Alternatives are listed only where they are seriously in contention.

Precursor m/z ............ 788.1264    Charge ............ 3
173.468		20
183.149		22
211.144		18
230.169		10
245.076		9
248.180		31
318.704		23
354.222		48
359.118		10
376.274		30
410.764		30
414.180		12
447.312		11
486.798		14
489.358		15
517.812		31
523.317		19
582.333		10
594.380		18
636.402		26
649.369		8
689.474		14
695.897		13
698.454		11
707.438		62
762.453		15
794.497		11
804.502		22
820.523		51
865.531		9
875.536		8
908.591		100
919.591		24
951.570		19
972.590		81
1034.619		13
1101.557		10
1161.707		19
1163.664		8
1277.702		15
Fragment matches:
649.369: y5
762.453: y6 +I
875.536: y7 +I
972.590: y8 +P
486.798: y8^2+
523.317: b3 +(+229.16)-HGV
636.402: b4 +L
318.704: b4^2+
707.438: b5 +A
354.222: b5^2+
820.523: b6 +L
410.764: b6^2+
919.591: b7 +V
1034.619: b8 +D
517.812: b8^2+
1163.664: b9 +E
582.333: b9^2+
1277.702: b10 +N
695.897: b11^2+ +L
698.454: y6-64
908.591: y8-64
183.149: internal LP-28
211.144: internal LP
245.076: internal DE
359.118: internal DEN
230.169: tag ion
Candidates: {"(+229.16)-HGVLALVDENLPIIM(+15.99)ILTR": "almost certain, 99%"}
Modifications: a TMT 6/10/11-plex tag on the N-terminus and oxidation on M15; Chemical formula: C104[13C]4H185N26[15N]O29S; Calculated monoisotopic mass: 2361.3657 Da; Intensity explained: 74%; Protein match: glutamine--fructose-6-phosphate transaminase (isomerizing) (CTHT_0003740, G0RZP9); Residues: 648-666; Neutral mass: 2361.357 Da; Order not shown by the fragments: H1-V3, M15-R19

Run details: Sample species: Thermochaetoides thermophila. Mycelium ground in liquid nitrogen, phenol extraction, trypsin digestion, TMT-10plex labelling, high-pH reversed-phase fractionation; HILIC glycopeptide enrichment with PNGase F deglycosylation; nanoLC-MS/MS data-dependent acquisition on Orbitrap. Sample details: strain: CGMCC 3.17990; material: mycelium; medium: CCM medium; time: 3 days growth; temperature: 30, 50 and 55 °C mixed in one TMT set; fraction: 9. The proteins had been digested by trypsin. Acquisition: HCD on Q Exactive Plus.